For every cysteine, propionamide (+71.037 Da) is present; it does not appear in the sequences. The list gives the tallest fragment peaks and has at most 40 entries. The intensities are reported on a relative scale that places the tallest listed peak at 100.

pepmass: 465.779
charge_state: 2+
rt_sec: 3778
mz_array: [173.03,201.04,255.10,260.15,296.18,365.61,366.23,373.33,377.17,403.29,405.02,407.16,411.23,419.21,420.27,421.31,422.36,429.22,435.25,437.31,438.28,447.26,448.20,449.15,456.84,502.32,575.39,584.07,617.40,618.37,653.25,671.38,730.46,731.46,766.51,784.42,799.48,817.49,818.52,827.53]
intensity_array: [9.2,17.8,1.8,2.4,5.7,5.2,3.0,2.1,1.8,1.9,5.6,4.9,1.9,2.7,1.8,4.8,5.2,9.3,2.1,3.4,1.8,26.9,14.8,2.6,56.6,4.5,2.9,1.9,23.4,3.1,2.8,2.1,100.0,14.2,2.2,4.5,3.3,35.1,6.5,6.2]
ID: LSLDELLK (prob. 99%)
Elemental formula: C42H75N9O14; Bond coverage: 7 of 7
Peak assignments: 260.15 = y2, 373.33 = y3, 502.32 = y4, 617.40 = y5, 730.46 = y6, 817.49 = y7, 201.04 = b2, 429.22 = b4, 671.38 = b6, 784.42 = b7, 799.48 = y7-H2O, 296.18 = b3-H2O, 411.23 = b4-H2O, 766.51 = b7-H2O, 173.03 = a2, 456.84 = p-H2O 2+, 618.37 = y5 isotope, 731.46 = y6 isotope, 818.52 = y7 isotope

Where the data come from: Sample details: run type: fraction series; organism: Methanosaeta and Candidatus Velamenicoccus archaeovorus (enrichment culture); material: cells; medium: methanogenic medium with limonene as carbon source; extract: 10 000 S pellet (10kS cells); fraction: gel slice 02. Cleavage enzyme: trypsin. MS/MS on LTQ Orbitrap Velos, fragmentation by CID. The fragment scans are low resolution (about ±0.5 m/z).